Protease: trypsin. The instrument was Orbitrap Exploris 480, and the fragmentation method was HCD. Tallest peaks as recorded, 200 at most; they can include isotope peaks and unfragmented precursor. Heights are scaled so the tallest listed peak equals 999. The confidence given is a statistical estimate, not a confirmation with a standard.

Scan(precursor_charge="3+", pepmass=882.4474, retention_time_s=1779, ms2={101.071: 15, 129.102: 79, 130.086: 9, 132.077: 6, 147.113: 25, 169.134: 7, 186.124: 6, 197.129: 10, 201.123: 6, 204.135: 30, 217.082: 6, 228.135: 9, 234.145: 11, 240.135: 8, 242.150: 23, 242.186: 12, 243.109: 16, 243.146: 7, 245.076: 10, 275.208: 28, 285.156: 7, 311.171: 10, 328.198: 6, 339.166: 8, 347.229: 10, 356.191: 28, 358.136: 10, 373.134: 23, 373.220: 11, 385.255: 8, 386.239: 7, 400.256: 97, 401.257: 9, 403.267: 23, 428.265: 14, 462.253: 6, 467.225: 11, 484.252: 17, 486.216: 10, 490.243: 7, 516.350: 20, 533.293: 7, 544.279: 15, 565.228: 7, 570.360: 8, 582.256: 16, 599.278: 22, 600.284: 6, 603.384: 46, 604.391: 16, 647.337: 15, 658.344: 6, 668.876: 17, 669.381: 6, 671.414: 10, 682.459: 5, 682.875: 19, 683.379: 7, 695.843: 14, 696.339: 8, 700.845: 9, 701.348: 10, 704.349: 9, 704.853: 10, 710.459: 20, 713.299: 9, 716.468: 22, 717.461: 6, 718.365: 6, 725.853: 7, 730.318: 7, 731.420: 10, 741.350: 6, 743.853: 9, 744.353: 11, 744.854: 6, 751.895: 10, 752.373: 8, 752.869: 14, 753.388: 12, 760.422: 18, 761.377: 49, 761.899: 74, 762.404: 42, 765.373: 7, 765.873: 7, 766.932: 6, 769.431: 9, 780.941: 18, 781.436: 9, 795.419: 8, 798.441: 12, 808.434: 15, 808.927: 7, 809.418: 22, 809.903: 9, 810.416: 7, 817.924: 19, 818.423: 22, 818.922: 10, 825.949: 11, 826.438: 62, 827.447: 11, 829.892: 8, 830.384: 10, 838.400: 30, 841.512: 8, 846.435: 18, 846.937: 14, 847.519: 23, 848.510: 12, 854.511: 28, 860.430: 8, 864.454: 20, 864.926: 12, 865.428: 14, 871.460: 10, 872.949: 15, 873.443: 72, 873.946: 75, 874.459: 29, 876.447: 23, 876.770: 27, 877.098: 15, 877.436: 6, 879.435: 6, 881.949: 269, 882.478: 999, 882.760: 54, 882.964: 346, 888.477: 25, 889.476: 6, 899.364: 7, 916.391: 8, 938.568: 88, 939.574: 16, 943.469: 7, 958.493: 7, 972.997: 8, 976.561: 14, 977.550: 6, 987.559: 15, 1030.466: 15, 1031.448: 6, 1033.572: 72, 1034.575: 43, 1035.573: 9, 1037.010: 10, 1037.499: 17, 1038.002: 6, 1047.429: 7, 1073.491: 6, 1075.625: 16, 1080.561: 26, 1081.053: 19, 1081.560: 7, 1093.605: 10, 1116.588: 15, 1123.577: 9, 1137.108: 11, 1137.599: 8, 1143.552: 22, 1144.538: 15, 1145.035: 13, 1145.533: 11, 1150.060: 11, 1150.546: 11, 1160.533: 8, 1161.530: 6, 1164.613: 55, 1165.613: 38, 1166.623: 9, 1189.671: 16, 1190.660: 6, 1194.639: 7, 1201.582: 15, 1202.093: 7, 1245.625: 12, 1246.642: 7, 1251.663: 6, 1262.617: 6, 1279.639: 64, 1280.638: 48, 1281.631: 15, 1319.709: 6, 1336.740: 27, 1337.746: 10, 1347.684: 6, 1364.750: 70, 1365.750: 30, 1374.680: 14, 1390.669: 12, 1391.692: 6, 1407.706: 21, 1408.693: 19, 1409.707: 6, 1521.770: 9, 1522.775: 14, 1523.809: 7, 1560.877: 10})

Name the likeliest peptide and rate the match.
DEQLSKEAELKEEEVQLNADLSK (near certain)

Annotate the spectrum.
y1+ (147.113); y2+ (234.145); y3+ (347.229); y4+ (462.253); y5+ (533.293); y6+ (647.337); y7+ (760.422); y8+ (888.477); y9+ (987.559); y10+ (1116.588); y11+ (1245.625); y12+ (1374.680); y13++ (751.895); y14++ (808.434); y15++ (872.949); y17++ (972.997); y19++ (1080.561); y20++ (1137.108); b2+ (245.076); b3+ (373.134); b4+ (486.216); b6+ (701.348); b7+ (830.384); b9+ (1030.466); b10+ (1143.552); b12++ (700.845); b13++ (765.373); b14++ (829.892); b15++ (879.435); b16++ (943.469); b20++ (1150.060); y1-H2O+ (129.102); y1-NH3+ (130.086); y8-NH3+ (871.460); y15-NH3++ (864.454); a2+ (217.082); precursor-H2O+++ (876.447); precursor-NH3+++ (876.770); Imm-Q (101.071); b13++ iso1 (765.873); precursor-NH3+++ iso1 (877.098); precursor-NH3+++ iso2 (877.436); y8+ iso1 (889.476); y19++ iso1 (1081.053); y19++ iso2 (1081.560)

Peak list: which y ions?
y1, y2, y3, y4, y5, y6, y7, y8, y9, y10, y11, y12, y13, y14, y15, y17, y19 and y20.